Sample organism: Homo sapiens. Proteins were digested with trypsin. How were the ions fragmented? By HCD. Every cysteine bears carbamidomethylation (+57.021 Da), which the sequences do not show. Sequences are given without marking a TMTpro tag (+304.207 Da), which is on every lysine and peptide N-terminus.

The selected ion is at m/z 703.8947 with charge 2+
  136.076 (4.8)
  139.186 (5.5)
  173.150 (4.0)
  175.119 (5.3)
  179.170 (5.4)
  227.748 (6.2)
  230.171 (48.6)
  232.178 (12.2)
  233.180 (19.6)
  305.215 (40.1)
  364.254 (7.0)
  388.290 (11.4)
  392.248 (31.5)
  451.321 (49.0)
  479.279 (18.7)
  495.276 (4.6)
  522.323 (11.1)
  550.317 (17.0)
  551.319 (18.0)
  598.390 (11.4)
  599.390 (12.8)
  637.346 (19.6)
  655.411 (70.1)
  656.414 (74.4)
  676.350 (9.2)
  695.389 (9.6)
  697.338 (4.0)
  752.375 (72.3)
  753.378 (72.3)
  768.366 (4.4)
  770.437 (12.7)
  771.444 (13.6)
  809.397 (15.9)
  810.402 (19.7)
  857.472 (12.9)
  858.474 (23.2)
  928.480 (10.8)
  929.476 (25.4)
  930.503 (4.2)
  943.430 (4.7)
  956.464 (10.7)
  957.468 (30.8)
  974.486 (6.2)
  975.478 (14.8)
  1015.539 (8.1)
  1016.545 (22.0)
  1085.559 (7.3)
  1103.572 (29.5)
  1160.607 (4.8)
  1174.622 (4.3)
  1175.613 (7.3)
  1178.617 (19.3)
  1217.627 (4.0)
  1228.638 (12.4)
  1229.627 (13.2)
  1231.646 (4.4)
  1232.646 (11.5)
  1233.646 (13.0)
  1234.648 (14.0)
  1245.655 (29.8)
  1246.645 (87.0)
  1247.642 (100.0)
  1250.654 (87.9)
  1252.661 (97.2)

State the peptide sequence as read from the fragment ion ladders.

The precursor is at m/z 703.8947, its charge is 2+, and its neutral mass is 1405.775 Da.

y series, read from the C-terminus, beginning at water plus a proton (19.018):
y1 451.321: +432.303 = K(+304.21)
y2 598.390: +147.069 = F
y3 655.411: +57.021 = G
y4 770.437: +115.026 = D
y5 857.472: +87.035 = S
y7 1015.539: +158.067 = a gap (could be A + S, or G + T, in either order)
Remaining mass between the last y ion and MH+: 391.24 = S with the terminal +304.21

b-ion series, N-terminus onward, starting at 1.007 (a proton):
b1 392.248: +391.241 = S with the terminal +304.21
b2 479.279: +87.031 = S
b3 550.317: +71.038 = A
b4 637.346: +87.029 = S
b5 752.375: +115.029 = D
b6 809.397: +57.022 = G
b7 956.464: +147.067 = F
(MH+ - H2O) less the final b ion: 432.31 = K(+304.21)

The peptide matched here is SSASDGFK; its mass is calculated as 1405.770 Da.

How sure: almost certain, 99%
Marked peaks: 752.38 (b5), 655.41 (y3), 451.32 (y1), 305.22 (whole tag), 392.25 (b1), 637.35 (b4), 479.28 (b2), 550.32 (b3), 809.40 (b6), 857.47 (y5), 770.44 (y4), 598.39 (y2), 522.32 (a3), 956.46 (b7), 1015.54 (y7), 364.25 (a1)